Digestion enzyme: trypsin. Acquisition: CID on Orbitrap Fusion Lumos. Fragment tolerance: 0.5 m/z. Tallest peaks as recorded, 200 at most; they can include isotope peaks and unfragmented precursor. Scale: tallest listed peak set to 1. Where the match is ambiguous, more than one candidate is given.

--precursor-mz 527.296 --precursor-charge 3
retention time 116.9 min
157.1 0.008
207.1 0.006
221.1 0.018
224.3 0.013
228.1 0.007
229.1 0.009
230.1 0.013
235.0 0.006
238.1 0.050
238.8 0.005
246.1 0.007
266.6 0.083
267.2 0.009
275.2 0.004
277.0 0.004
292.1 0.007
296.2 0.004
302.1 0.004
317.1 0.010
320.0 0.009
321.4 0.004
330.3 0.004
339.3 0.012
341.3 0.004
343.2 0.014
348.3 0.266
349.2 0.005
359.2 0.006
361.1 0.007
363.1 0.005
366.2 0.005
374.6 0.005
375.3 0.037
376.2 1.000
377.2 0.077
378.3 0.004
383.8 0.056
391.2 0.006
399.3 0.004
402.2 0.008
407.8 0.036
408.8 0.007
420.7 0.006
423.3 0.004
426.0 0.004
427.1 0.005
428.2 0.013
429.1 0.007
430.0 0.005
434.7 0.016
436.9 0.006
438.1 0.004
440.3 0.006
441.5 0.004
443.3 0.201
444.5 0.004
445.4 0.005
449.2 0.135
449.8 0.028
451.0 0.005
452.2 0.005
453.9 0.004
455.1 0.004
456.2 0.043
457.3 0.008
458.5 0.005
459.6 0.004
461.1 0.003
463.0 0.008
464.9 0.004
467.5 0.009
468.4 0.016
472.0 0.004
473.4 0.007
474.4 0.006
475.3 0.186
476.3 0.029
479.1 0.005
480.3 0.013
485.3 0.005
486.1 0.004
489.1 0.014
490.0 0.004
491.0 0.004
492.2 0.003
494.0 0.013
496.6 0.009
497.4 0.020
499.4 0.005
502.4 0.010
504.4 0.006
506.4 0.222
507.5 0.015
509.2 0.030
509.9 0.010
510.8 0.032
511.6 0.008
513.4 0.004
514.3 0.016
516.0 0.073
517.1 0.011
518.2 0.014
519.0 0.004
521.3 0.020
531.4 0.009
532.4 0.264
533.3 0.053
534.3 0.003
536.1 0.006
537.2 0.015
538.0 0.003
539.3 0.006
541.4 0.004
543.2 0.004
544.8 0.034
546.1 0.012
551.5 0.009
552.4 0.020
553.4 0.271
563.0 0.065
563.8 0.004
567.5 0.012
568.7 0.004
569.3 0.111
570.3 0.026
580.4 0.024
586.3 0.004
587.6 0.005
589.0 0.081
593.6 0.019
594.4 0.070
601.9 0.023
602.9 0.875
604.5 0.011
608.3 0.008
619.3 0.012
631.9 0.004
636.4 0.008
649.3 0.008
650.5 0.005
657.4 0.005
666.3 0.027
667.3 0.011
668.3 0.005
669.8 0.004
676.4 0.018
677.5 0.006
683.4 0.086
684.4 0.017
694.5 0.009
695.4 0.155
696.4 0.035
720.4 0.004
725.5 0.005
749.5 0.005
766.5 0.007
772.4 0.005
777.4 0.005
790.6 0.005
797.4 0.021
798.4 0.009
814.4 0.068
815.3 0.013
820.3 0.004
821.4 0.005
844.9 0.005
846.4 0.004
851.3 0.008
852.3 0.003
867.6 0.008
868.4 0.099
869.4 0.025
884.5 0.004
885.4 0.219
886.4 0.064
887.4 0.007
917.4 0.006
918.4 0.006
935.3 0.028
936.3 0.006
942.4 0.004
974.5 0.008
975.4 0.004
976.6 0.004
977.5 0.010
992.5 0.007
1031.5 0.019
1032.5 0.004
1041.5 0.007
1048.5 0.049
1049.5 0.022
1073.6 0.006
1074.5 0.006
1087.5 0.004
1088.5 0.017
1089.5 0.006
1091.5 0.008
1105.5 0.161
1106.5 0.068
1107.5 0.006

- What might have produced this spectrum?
  LDNLLNMAYGVK[TMT6plex] [secure]

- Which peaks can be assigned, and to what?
  266.6: y3^2
348.3: y4^2
376.2: y1
377.2: y1+i
383.8: y5^2
407.8: b7^2
443.3: b8^2
449.2: y6^2
456.2: b4
457.3: b4+i
475.3: y2
476.3: y2+i
506.4: y7^2
532.4: y3
533.3: y3+i
552.4: b5-17
553.4: b10^2
563.0: y8^2
569.3: b5
570.3: b5+i
602.9: b11^2
666.3: b6-17
667.3: b6-17+i
683.4: b6
684.4: b6+i
695.4: y4
696.4: y4+i
814.4: b7
815.3: b7+i
868.4: b8-17
869.4: b8-17+i
885.4: b8
886.4: b8+i
1048.5: b9
1049.5: b9+i
1105.5: b10
1106.5: b10+i